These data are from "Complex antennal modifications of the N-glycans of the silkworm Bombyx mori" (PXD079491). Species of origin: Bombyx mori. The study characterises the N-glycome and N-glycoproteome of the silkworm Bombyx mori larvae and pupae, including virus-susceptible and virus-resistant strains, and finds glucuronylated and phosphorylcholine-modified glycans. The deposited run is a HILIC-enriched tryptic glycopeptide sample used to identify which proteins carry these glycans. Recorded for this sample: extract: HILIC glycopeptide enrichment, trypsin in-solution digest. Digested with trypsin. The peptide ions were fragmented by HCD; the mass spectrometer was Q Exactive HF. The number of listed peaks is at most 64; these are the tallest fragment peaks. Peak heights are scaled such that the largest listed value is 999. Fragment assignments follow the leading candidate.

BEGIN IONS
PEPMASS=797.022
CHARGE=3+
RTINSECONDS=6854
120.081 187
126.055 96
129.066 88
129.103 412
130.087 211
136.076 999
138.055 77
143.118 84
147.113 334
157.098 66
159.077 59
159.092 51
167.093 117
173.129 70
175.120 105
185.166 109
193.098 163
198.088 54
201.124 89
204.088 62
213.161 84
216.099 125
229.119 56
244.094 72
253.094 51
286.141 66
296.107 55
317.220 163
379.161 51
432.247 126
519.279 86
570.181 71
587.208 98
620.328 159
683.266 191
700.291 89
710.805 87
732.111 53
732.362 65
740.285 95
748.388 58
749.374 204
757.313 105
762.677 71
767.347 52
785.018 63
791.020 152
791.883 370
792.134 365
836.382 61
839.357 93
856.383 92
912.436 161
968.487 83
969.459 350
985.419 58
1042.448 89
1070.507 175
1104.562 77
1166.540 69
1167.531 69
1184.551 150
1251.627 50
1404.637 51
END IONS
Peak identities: y1 +K 147.113, y3 +GI 317.220, y4 +N[Deamidated] 432.247, y5 +S 519.279, y6 +T 620.328, y7 +E 749.374, y8 +Y 912.436, y9 +G 969.459, y10 +T 1070.507, y11 +N 1184.551, y13 +GY 1404.637, y14^2+ +E 767.347, b2 +QD 244.094, b5 +NDN 587.208, b6 +I 700.291, b7 +G 757.313, b8 +V 856.383, b9 +E 985.419, b10 +G 1042.448, y1-H2O 129.103, y1-NH3 130.087, y11-H2O 1166.540, y11-NH3 1167.531, y16-H2O^2+ 836.382, b5-NH3 570.181, b6-NH3 683.266, b7-NH3 740.285, b8-NH3 839.357, a2 216.099, prec-H2O^3+ 791.020, internal-GV 157.098, internal-TG 159.077, internal-VE-CO 201.124, internal-VE 229.119, internal-GVE 286.141, internal-YNT 379.161, immonium Y 136.076
Best match: QDNDNIGVEGYNTGYETSN[Deamidated]GIK - 99%
Monoisotopic mass: 2388.0353 Da | Share of listed intensity explained: 67% | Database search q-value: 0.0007 | Source protein: LCP18 (692371, O96052) | Location: 30-51 | Organism: Bombyx mori | Observed mass: 2388.044 Da